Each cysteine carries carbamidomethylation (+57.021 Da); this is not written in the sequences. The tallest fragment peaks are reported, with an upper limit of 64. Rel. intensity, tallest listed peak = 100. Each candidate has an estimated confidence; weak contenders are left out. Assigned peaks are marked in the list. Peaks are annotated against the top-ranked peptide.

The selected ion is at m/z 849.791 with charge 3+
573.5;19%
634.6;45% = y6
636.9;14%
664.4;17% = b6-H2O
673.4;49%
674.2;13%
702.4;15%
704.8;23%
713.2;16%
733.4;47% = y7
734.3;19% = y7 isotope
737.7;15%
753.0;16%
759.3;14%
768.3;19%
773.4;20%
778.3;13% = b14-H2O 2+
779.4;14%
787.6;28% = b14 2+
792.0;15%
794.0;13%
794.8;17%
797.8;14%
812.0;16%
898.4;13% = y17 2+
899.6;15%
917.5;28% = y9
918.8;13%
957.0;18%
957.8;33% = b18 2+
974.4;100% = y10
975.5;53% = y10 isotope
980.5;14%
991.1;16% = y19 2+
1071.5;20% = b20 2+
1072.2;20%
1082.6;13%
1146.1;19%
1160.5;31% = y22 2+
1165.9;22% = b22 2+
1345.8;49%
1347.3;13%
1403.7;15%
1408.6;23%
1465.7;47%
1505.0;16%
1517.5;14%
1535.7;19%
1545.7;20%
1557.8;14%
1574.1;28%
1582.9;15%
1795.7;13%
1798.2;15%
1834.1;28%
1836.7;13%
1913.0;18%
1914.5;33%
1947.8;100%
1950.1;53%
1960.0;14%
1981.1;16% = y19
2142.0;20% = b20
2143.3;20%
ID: EVPLKDAKEYAESIGAIVVETSAK (confidence 90%)
PTMs: none | Backbone bonds with an ion: 9 of 23 | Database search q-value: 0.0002 | Source protein: Ras-related protein Rab-31 (Rab31, Q921E2) | Order taken from the database: E1-V2, P3-K5, D6-A7, K8-I14, A16-I17, V19-E20, T21-S22, A23-K24

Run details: The sample was sourced from Mus musculus. Sample details: strain: NIH 3T3; material: fibroblast cell lysate; extract: streptavidin pull-down of biotinylated proteins, SDS-PAGE gel slices. The peptides result from digestion with trypsin. Fragments were measured at unit resolution, so match them within 0.5 m/z.